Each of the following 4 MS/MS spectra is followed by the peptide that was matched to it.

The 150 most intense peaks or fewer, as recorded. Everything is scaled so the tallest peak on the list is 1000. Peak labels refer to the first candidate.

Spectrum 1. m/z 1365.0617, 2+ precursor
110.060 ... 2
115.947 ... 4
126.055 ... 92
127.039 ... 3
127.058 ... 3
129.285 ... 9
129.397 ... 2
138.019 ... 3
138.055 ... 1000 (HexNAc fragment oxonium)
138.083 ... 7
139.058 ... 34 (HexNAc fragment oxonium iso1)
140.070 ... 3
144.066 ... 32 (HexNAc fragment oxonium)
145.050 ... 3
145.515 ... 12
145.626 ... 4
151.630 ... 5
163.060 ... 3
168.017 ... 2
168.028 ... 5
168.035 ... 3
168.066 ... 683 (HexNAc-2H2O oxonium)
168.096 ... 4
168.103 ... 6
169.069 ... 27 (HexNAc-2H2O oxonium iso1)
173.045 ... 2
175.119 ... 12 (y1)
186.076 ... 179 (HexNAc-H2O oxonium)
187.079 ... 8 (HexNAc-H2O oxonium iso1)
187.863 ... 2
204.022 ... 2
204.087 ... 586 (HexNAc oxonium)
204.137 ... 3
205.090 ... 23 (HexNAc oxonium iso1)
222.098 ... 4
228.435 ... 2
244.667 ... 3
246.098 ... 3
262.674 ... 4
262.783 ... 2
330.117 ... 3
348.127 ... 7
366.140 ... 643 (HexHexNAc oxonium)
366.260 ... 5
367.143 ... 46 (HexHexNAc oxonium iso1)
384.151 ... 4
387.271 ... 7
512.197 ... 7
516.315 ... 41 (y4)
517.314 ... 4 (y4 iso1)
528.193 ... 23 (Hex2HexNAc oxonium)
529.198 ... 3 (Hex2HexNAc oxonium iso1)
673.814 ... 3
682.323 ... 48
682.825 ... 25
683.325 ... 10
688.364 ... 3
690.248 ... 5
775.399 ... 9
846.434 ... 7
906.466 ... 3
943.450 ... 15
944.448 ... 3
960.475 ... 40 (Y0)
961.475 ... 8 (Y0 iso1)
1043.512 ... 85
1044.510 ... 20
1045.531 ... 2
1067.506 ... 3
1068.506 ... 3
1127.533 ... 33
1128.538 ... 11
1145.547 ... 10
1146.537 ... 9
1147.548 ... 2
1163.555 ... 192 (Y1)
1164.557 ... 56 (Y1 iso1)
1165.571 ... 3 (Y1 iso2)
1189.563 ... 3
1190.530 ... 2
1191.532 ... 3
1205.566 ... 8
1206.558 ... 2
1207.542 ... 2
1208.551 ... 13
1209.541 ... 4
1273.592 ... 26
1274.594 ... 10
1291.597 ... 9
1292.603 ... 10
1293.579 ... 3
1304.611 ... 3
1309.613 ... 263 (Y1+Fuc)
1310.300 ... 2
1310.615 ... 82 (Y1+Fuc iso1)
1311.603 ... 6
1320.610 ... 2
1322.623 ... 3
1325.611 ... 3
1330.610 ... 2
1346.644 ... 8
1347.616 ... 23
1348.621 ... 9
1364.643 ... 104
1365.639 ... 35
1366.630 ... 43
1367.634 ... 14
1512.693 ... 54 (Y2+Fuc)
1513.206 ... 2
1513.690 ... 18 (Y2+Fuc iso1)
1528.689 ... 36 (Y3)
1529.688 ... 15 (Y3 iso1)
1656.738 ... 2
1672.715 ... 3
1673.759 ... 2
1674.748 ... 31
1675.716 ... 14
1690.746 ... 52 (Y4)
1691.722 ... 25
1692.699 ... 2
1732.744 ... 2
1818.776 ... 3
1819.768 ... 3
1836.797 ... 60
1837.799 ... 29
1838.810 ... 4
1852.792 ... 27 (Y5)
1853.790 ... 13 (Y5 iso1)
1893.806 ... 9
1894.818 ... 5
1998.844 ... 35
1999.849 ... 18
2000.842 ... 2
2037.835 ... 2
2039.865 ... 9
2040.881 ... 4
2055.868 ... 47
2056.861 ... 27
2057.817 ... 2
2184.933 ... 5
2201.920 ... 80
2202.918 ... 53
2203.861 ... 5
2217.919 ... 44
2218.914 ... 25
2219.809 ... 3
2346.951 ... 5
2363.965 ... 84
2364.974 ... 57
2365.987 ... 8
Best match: N(+1768.64)ASGDELVR, probability 0.90
Theoretical neutral mass: 2728.1067 Da
Precursor mass error: +0.8 ppm
Intensity explained: 72%

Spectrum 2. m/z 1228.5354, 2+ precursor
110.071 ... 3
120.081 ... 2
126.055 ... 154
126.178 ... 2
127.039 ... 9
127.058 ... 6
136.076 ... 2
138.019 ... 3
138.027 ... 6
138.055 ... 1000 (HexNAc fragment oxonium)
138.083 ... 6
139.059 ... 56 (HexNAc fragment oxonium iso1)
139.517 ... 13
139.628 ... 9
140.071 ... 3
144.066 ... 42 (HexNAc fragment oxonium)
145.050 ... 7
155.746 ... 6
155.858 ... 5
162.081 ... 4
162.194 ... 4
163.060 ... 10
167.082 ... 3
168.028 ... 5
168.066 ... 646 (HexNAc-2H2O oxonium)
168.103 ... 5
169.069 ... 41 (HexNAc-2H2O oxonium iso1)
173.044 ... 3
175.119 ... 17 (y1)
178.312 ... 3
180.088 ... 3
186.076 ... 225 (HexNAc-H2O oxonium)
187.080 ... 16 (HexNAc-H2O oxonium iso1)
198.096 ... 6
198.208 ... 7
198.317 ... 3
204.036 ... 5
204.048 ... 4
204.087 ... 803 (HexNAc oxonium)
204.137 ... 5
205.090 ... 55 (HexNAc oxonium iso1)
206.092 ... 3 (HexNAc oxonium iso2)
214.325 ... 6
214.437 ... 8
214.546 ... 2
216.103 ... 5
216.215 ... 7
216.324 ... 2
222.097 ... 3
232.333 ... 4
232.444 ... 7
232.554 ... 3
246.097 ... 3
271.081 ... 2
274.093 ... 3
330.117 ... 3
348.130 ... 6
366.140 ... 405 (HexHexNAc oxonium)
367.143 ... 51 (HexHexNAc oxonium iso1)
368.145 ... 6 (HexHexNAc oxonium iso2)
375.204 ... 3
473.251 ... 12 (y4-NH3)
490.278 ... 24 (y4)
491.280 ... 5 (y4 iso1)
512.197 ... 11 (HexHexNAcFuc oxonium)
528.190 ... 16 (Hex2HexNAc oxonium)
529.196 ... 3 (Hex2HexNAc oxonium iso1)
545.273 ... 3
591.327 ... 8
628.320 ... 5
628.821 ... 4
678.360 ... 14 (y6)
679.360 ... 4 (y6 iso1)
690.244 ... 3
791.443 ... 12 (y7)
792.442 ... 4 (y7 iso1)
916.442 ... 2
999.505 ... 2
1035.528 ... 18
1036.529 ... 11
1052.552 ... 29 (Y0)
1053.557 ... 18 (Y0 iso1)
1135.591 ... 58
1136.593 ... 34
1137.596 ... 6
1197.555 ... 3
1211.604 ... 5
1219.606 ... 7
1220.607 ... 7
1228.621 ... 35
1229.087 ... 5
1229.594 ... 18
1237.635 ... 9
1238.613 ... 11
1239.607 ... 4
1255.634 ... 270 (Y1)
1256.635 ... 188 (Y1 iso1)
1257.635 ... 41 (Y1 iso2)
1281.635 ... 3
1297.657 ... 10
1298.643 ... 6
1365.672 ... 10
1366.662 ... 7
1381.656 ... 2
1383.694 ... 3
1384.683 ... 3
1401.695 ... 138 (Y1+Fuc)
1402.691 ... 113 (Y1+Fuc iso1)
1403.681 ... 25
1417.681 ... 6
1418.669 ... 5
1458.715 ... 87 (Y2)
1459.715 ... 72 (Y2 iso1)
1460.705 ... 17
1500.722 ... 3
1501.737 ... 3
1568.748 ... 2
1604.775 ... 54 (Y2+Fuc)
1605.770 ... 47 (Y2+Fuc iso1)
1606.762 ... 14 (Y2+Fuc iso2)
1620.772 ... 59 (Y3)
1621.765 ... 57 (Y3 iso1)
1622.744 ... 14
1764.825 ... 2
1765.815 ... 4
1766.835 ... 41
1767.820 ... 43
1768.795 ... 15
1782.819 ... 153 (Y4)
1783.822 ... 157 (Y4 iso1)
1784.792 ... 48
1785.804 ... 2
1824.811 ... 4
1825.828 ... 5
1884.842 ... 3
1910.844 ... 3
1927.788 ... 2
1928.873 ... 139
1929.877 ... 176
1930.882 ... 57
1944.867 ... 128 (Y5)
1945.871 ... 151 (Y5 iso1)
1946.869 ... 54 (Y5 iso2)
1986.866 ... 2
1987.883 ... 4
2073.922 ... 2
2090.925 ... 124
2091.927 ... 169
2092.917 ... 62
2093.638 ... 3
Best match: FN(+1403.51)ISTPAFR, probability 0.90
Theoretical neutral mass: 2455.0524 Da
Precursor mass error: +1.6 ppm
Intensity explained: 76%

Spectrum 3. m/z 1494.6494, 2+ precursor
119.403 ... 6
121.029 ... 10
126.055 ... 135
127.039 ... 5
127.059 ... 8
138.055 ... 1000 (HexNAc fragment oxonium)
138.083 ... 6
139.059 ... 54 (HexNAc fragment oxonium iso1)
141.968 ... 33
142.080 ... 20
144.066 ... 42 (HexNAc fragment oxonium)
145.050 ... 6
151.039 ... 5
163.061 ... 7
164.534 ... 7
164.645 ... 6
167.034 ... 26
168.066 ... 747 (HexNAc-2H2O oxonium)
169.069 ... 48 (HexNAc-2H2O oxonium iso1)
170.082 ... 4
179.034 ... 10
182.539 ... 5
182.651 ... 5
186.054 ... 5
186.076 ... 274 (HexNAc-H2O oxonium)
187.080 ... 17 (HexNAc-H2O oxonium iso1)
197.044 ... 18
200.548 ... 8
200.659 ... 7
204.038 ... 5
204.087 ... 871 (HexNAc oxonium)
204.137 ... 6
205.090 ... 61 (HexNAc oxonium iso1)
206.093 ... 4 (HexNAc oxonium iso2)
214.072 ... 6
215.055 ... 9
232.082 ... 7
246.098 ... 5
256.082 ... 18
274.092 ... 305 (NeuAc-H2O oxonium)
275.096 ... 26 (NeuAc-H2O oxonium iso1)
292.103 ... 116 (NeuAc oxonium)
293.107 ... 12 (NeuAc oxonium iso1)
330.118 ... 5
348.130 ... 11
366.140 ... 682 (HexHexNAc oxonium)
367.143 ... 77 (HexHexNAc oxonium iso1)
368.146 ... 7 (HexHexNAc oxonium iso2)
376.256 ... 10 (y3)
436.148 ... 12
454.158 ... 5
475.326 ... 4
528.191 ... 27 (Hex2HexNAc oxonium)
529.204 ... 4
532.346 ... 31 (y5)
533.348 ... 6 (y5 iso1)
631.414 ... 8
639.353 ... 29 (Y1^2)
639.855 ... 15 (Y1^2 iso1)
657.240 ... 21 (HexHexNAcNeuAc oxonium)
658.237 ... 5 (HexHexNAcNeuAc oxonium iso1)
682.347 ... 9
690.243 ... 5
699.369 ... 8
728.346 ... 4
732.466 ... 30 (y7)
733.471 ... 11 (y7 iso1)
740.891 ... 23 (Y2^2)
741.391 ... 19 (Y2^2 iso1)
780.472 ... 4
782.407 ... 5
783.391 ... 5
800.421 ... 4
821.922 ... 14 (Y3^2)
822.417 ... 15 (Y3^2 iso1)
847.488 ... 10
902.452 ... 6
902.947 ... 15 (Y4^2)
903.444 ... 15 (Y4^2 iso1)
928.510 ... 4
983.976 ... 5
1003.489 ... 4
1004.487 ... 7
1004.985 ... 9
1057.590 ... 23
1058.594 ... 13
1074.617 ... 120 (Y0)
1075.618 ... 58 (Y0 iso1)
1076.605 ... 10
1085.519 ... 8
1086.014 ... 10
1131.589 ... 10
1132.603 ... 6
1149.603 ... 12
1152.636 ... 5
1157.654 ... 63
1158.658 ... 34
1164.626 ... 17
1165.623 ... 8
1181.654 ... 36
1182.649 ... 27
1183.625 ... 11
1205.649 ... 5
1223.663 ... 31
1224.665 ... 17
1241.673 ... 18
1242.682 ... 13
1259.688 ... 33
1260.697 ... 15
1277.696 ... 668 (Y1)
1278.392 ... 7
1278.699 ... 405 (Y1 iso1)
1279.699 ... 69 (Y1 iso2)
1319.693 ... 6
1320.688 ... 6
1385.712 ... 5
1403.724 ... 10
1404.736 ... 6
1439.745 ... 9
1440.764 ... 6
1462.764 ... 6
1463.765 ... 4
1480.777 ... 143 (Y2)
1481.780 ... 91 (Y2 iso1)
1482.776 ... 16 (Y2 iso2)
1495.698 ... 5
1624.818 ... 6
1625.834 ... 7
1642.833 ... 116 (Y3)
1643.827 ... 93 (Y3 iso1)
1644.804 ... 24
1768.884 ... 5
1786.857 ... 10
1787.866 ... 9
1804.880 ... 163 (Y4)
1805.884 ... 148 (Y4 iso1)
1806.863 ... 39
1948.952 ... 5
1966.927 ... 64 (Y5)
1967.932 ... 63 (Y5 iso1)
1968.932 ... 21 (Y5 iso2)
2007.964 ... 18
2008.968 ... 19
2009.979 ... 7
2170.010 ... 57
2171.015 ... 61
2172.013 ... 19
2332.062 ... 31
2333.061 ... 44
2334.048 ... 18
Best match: LN(+1913.68)DTVGVTKK, probability 0.90
Theoretical neutral mass: 2987.2851 Da
Precursor mass error: -0.3 ppm
Intensity explained: 83%

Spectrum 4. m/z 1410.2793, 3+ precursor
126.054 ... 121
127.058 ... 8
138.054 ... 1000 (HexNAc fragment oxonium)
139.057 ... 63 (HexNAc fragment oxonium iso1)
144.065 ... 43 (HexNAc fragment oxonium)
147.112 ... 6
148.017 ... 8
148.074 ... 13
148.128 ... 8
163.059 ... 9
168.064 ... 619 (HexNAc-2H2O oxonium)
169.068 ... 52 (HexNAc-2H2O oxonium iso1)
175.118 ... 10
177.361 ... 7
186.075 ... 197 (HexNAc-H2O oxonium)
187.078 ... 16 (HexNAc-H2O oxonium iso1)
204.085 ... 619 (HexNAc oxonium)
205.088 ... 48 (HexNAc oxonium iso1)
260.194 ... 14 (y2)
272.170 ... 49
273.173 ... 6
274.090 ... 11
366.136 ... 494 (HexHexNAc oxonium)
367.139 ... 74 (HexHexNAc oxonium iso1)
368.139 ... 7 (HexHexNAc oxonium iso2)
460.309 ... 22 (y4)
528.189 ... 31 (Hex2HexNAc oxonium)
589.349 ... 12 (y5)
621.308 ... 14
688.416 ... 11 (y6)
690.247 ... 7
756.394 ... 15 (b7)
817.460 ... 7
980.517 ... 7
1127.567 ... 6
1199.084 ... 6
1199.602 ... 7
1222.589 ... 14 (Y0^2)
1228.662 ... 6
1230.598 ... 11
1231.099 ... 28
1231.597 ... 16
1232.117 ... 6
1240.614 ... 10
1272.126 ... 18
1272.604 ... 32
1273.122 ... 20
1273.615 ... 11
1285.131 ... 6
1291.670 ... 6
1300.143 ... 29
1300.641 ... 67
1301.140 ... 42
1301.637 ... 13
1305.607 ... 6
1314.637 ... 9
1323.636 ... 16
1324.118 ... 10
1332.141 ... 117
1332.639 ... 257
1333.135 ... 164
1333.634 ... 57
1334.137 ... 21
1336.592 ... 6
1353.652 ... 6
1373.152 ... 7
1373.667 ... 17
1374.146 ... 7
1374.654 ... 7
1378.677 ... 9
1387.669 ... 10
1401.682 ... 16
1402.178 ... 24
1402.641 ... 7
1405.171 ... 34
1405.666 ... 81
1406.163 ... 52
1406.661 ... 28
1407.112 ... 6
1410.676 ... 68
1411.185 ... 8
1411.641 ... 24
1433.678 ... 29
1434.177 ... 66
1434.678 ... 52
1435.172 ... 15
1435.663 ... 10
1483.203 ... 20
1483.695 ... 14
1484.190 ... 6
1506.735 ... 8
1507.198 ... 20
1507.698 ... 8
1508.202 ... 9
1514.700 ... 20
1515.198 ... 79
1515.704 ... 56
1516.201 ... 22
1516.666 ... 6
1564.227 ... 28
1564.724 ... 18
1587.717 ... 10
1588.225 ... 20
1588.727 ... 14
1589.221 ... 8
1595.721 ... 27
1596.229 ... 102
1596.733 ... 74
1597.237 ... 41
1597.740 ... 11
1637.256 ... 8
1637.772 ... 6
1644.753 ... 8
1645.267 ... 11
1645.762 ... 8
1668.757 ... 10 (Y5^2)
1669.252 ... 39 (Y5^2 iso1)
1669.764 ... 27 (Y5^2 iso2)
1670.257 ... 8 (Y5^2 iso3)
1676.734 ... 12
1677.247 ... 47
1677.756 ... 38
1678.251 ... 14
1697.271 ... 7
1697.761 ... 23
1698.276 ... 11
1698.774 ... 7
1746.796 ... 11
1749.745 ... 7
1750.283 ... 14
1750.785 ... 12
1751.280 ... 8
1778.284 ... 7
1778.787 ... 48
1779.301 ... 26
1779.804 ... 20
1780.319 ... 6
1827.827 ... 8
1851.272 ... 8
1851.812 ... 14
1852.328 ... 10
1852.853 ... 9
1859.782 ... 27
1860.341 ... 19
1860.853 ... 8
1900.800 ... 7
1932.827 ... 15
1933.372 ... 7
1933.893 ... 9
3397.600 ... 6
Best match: SRAQEALSMGN(+1784.63)ATFYEVESILK, probability 0.90
Theoretical neutral mass: 4227.8398 Da
Precursor mass error: -5.6 ppm
Intensity explained: 53%

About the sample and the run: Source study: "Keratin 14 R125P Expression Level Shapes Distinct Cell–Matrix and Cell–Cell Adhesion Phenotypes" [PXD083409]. Material from Homo sapiens was analysed. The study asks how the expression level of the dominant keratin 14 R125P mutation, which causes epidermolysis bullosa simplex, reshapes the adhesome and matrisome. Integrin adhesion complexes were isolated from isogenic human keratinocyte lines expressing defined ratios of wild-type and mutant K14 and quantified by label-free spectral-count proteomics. Sample details: material: integrin adhesion complexes from keratinocytes; time: 72 h culture; extract: DTBP-crosslinked integrin adhesion complex isolation, in-gel trypsin digestion. Enzyme used for proteolysis: trypsin. The data come from Q Exactive HF.